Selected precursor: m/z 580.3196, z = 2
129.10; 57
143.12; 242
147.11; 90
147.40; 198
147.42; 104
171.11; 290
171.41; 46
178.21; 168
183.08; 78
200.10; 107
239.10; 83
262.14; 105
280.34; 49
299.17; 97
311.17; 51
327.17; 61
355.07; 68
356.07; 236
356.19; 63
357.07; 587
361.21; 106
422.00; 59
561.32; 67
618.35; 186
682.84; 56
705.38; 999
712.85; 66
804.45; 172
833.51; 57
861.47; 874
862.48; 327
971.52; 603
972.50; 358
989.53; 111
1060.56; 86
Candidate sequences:
1) VAQGVSGSIVDK 0.99
Chemical formula: C49H86N14O18
Bonds covered: 10 of 11
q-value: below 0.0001
Observed mass: 1158.625 Da
Stretches of unproven order: S8-I9
Fragment matches:
- 705.38: y7
- 861.47: y9
- 971.52: y10-18
- 972.50: y10-17
- 171.11: b2
- 143.12: a2
- 618.35: y6
- 804.45: y8
- 989.53: y10
- 200.10: internal AQ
- 361.21: y3
- 262.14: y2
- 299.17: b3
- 147.11: y1
- 1060.56: y11
- 561.32: y5
- 356.19: b4
- 129.10: y1-18

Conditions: Organisms in this study: Spodoptera frugiperda and Trichoplusia ni. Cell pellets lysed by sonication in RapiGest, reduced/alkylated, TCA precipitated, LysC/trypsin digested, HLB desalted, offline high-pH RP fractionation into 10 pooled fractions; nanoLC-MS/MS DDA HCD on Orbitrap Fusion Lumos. Conditions of this sample: strain: High Five; material: cells; extract: tryptic peptides, high pH reversed-phase prefractionated; method: MaxQuant Andromeda peak list, HCD FTMS. Enzymatic digestion was performed using trypsin. Processing: isotope clusters collapsed and converted to charge 1; other peaks left as measured.